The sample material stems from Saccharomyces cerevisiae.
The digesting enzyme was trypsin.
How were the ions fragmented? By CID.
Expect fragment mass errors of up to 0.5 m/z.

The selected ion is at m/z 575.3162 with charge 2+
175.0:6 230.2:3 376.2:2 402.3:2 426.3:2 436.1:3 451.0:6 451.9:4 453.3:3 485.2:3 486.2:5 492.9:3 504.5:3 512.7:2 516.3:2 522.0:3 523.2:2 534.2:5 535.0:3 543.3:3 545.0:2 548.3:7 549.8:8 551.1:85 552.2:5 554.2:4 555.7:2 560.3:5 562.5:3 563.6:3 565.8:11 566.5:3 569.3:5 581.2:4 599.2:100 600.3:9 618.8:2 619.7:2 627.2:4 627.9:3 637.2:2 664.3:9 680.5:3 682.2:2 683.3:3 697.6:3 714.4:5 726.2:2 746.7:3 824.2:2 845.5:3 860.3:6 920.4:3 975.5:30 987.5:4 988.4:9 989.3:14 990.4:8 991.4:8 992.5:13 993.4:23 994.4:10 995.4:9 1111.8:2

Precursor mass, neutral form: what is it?
The expression (m/z − 1.00728) × 2 evaluates to 1148.618 Da.

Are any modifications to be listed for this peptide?
Yep: an iTRAQ 8-plex tag on the N-terminus.

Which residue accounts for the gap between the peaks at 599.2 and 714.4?
The two peaks differ by 115.2; this matches aspartate (D), residue mass 115.0.

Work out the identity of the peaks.
175.0 -> y1, 486.2 -> y4, 599.2 -> y5, 714.4 -> y6, 436.1 -> b1, 551.1 -> b2, 664.3 -> b3, 975.5 -> b6, 581.2 -> y5-H2O, 552.2 -> b2 13C, 600.3 -> y5 13C

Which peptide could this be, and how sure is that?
{"[iTRAQ8plex]-MDLPVDR": "95%"}

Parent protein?
Holocytochrome-c synthase (CYC3, P06182), residues 71 to 77.